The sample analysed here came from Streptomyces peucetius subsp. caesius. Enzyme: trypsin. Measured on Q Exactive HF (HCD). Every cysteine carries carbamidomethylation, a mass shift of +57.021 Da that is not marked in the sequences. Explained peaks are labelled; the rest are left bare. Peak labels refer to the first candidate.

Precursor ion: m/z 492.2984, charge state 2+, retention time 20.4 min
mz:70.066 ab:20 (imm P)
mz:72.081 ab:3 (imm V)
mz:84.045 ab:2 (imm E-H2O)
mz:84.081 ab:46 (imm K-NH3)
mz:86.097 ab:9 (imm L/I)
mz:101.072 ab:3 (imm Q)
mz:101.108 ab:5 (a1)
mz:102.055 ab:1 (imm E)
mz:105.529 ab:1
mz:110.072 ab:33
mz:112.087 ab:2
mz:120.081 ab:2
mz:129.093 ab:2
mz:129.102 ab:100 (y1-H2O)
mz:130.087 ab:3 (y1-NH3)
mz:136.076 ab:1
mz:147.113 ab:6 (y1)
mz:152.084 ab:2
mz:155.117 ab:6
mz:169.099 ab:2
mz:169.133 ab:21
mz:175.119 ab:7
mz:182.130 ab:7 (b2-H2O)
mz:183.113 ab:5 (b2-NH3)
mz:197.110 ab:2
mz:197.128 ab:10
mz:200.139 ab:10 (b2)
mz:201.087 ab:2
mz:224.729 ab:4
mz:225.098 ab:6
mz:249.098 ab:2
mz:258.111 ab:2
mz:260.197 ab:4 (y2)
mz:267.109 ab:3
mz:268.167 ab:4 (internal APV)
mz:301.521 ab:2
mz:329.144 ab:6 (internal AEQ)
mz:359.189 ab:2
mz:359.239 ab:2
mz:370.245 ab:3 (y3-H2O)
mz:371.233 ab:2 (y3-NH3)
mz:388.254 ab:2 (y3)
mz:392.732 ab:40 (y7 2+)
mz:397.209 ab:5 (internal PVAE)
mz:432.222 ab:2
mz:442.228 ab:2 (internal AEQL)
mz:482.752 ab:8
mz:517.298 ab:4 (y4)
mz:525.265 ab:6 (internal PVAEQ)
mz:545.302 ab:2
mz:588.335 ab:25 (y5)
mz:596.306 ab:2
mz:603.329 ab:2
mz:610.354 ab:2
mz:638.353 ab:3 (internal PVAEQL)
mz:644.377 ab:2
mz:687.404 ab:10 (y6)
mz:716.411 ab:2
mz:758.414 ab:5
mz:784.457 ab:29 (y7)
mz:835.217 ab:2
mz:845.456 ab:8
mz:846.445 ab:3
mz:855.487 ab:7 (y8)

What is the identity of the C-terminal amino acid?
K = lysine.

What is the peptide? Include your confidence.
KAPVAEQLK - firm

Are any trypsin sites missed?
Yes, 1: after K1.

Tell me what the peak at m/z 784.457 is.
mz=784.457; ion=y7; description=the last 7 residues (PVAEQLK), charge 1+

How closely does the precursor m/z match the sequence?
The m/z calculates to 492.2978, so the error is +1.1 ppm.

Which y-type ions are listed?
y1, y2, y3, y4, y5, y6, y7 and y8.